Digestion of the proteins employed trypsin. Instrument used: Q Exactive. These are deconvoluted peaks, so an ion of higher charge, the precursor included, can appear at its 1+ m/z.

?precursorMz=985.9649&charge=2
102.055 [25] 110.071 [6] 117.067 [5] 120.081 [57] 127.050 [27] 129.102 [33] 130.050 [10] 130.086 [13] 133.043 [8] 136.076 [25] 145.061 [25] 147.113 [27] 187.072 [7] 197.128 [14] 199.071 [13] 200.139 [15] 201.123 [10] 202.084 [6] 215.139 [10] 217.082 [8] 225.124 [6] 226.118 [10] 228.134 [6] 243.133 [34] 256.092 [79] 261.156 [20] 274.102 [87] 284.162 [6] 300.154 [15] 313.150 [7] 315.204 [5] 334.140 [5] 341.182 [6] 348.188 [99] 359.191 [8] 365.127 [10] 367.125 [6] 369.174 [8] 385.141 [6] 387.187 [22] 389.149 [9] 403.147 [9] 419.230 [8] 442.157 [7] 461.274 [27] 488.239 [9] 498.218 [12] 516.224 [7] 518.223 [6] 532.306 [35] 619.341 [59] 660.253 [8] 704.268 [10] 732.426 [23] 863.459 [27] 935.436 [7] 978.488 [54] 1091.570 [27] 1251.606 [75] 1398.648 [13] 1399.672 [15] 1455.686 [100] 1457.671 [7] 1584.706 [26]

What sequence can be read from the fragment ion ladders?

The neutral mass is 1969.915 Da for the 2+ precursor at m/z 985.9649.

y series | from C-terminus | start H2O + H+ (19.018):
y1 147.113: +128.095 = K
y2 261.156: +114.043 = N
y3 348.188: +87.032 = S
y4 461.274: +113.086 = L/I
y5 532.306: +71.032 = A
y6 619.341: +87.035 = S
y7 732.426: +113.085 = L/I
y8 863.459: +131.033 = M
y9 978.488: +115.029 = D
y10 1091.570: +113.082 = L/I
y11 1251.606: +160.036 = C(+57.02)
y13 1455.686: +204.080 = a gap, perhaps F + G
From: last y ion; to: whole peptide (MH+); difference: 515.24 = a gap that this step does not resolve

Reading the b ions from the N-terminus, with a proton (1.007) as the start:
b2 145.061: +144.054 = a gap, perhaps G + S
b3 274.102: +129.041 = E
b4 387.187: +113.085 = L/I
b5 516.224: +129.037 = E

The steps fix {144.054}ELE{204.080}C[+57.0215]LDMLSALSNK, where a mass stands for residues that they leave open. L is written for L/I.

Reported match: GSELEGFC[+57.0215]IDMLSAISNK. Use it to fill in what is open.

GS accounts for the 144.054 gap (calc. 144.053).
GF accounts for the 204.080 gap (calc. 204.090).
Its calculated mass is 1969.913 Da, and the precursor gives 1969.915.

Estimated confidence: very high
Identified fragments: 102.055 = immonium E; 117.067 = a2; 120.081 = immonium F; 127.050 = b2-H2O; 129.102 = y1-H2O; 130.086 = y1-NH3; 133.043 = immonium C(cam); 145.061 = b2; 147.113 = y1; 187.072 = int(EG); 199.071 = int(SE-H2O); 201.123 = int(LS); 202.084 = int(SN); 215.139 = int(EL-CO); 217.082 = int(SE); 225.124 = int(EL-H2O); 243.133 = int(EL); 256.092 = b3-H2O; 261.156 = y2; 274.102 = b3; 300.154 = int(LEG); 334.140 = int(EGF); 348.188 = y3; 359.191 = a4; 365.127 = int(GFC[+57.0215]); 369.174 = b4-H2O; 387.187 = b4; 389.149 = int(C[+57.0215]ID); 461.274 = y4; 498.218 = b5-H2O; 516.224 = b5; 532.306 = y5; 619.341 = y6; 732.426 = y7; 863.459 = y8; 978.488 = y9; 1091.570 = y10; 1251.606 = y11; 1455.686 = y13